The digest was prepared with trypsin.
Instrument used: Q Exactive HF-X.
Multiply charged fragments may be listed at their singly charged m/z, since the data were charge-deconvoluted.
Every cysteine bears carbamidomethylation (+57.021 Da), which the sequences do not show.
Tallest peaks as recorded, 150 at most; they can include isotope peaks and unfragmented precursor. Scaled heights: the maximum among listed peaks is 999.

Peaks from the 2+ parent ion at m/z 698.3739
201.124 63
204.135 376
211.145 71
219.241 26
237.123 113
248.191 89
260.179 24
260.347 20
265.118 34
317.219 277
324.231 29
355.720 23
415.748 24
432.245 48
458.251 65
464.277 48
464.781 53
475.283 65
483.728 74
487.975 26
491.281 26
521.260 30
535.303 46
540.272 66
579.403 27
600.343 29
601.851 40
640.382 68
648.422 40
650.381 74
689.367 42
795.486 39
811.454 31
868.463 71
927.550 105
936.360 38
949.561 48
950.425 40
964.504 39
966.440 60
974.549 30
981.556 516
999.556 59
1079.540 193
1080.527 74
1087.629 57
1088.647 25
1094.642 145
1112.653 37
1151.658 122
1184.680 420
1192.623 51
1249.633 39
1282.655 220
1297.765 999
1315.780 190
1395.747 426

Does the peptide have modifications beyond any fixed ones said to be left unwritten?
Yes. Modification entry: phosphorylation on S6.

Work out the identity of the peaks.
204.135	y2
317.219	y3
432.245	y4
1282.655	y11
211.145	b2
324.231	b3
579.403	b5
964.504	b8
1079.540	b9
540.272	b9(2+)
1192.623	b10
1249.633	b11
974.549	y9-H3PO4
1087.629	y10-H3PO4
1184.680	y11-H3PO4
648.422	b6-H3PO4
795.486	b7-H3PO4
981.556	b9-H3PO4
491.281	b9-H3PO4(2+)
1094.642	b10-H3PO4
1151.658	b11-H3PO4
689.367	precursor-H2O(2+)
1395.747	precursor

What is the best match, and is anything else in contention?
IPLVRS[+79.9663]FADIGK [0.85]; else IPIVRS[+79.9663]FADIGK [0.15]
These differ only by I and L, which have the same mass.